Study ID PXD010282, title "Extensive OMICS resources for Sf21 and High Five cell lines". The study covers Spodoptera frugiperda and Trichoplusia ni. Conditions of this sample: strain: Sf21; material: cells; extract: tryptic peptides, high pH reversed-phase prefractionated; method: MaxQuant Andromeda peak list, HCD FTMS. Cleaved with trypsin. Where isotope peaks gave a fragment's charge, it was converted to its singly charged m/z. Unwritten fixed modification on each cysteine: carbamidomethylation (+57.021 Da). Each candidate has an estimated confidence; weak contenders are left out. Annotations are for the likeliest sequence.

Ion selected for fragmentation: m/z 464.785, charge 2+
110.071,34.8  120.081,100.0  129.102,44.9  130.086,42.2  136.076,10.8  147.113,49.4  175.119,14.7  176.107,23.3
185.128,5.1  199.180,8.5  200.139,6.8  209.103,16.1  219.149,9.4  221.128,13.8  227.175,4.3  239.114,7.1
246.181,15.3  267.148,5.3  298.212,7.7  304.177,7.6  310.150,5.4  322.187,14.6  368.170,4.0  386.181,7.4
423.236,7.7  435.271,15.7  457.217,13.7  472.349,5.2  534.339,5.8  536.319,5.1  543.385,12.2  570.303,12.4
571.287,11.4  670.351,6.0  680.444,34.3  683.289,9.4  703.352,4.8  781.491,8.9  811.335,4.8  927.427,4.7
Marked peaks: y1 +K 147.113 | y2 +V 246.181 | y4 +LI 472.349 | y5 +A 543.385 | y6 +H 680.444 | y7 +T 781.491 | b3 +FTH 386.181 | b4 +A 457.217 | b5 +L 570.303 | y1-H2O 129.102 | y1-NH3 130.086 | b3-H2O 368.170 | a2 221.128 | AL internal 185.128 | LI-CO internal 199.180 | HA internal 209.103 | LI internal 227.175 | TH internal 239.114 | ALI internal 298.212 | THA internal 310.150 | HAL internal 322.187 | THAL internal 423.236 | HALI internal 435.271 | Imm-H 110.071 | Imm-F 120.081
Potential peptides:
- FTHALIVK, near certain, 99%
Modifications: none | Theoretical neutral mass: 927.5542 Da | Share of listed intensity explained: 79% | Backbone bonds with an ion: 7 of 7 | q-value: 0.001 | Order not fixed by the main ion series: none